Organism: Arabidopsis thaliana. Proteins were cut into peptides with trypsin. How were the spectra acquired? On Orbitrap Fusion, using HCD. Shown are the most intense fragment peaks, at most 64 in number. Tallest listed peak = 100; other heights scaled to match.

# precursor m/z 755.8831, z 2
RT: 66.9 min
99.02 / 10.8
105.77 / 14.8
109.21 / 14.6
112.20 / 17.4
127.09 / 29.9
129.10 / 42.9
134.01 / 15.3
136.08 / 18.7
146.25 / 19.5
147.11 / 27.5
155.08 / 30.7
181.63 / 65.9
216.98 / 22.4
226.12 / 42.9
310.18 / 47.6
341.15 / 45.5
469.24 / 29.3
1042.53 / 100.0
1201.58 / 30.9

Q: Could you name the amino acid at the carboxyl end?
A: Lysine, written K.

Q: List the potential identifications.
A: GPADKPMIYVEYK
Reliability: 98%
Also possible: none

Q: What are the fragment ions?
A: {"127.09": "a2", "129.10": "y1-H2O", "136.08": "imm. Y", "147.11": "y1", "155.08": "b2", "226.12": "b3", "310.18": "y2", "341.15": "b4", "469.24": "b5", "1042.53": "y8", "1201.58": "b11"}

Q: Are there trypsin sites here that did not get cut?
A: None were missed.

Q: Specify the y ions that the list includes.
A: y1, y2 and y8.

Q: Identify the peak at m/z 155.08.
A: Ion: b2. m/z: 155.08. Corresponds to the first 2 residues (GP), charge 1+.

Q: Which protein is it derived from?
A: Heat shock 70 kDa protein 1 (HSP70-1, P22953), residues 100 to 112 (not unique: other genes encoding it, 1).